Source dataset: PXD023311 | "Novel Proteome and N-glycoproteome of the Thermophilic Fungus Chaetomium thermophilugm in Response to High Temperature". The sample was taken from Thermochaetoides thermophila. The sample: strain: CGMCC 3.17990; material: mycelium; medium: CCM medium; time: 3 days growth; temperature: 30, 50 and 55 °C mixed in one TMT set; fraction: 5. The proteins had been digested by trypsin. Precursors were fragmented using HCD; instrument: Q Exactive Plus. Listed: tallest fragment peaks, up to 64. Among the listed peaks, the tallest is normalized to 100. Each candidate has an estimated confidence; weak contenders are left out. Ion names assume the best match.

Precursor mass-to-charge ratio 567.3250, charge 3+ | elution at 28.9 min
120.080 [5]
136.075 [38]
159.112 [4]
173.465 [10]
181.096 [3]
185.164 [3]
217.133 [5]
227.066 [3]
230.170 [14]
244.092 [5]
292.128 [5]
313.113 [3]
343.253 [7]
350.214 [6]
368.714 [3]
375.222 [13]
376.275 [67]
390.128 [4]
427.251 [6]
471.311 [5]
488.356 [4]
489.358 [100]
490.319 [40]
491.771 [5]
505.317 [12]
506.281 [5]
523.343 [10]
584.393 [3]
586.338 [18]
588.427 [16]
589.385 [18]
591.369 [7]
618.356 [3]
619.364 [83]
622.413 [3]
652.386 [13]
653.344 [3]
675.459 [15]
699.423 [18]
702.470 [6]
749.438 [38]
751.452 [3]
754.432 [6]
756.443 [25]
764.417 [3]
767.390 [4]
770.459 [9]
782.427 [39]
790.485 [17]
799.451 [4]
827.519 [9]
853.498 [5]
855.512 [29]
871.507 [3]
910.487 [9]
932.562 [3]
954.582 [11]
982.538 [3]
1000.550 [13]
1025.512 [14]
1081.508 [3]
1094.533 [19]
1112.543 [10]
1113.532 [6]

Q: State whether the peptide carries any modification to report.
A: Reportable modification: yes; a TMT 6/10/11-plex tag on the N-terminus and a TMT 6/10/11-plex tag on K10.

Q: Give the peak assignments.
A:
y1 +K[TMT6plex]	376.275
y2 +L	489.358
y3 +V	588.427
y4 +S	675.459
y5 +D	790.485
b1 +[TMT6plex]-L	343.253
b2 +F	490.319
b3 +E	619.364
b4 +Y	782.427
b5 +Q	910.487
b6 +D	1025.512
b7 +S	1112.543
b4-H2O	764.417
b7-H2O	1094.533
a3	591.369
a4	754.432
internal QD	244.092
internal YQ	292.128
imm(F)	120.080
imm(Y)	136.075
tag ion	230.170

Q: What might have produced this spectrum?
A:
* [TMT6plex]-LFEYQDSVLK[TMT6plex] (99%)
Likely interfering peptide: [TMT6plex]-DLQLATELVNK[TMT6plex] [z=3] - b3 586.338, y3 589.385, b4 699.423, y4 702.470, b5 770.459, b6 871.507, y6 932.562, b7 1000.550